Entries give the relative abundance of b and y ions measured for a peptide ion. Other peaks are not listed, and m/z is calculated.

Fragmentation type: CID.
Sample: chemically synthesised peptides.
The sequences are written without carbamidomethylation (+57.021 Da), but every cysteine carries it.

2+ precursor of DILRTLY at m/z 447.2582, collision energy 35
(182.081, 57%) y1
(229.118, 32%) b2
(276.661, 3%) y4^2+
(295.165, 4%) y2
(300.179, 2%) b5^2+
(333.203, 2%) y5^2+
(342.202, 3%) b3
(356.721, 15%) b6^2+
(396.213, 2%) y3
(498.303, 9%) b4
(552.314, 13%) y4
(599.351, 13%) b5
(665.398, 75%) y5
(712.435, 100%) b6

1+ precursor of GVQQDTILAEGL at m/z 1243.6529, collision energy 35
(528.241, 3%) b5
(615.371, 1%) y6
(629.289, 1%) b6
(716.419, 1%) y7
(742.373, 25%) b7
(831.446, 1%) y8
(855.457, 35%) b8
(926.494, 44%) b9
(959.504, 3%) y9
(1055.537, 100%) b10
(1087.563, 5%) y10
(1112.558, 36%) b11

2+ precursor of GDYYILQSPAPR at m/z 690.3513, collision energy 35
(272.172, 9%) y2
(328.180, 1%) y6^2+
(336.119, 5%) b3
(343.209, 3%) y3
(440.262, 44%) y4
(441.264, 9%) y8^2+
(499.182, 14%) b4
(522.795, 2%) y9^2+
(527.294, 100%) y5
(604.327, 12%) y10^2+
(612.266, 47%) b5
(655.352, 46%) y6
(661.841, 4%) y11^2+
(725.350, 40%) b6
(768.436, 53%) y7
(853.409, 59%) b7
(881.520, 23%) y8
(940.441, 28%) b8
(1037.494, 5%) b9
(1044.584, 6%) y9
(1108.531, 11%) b10
(1205.584, 2%) b11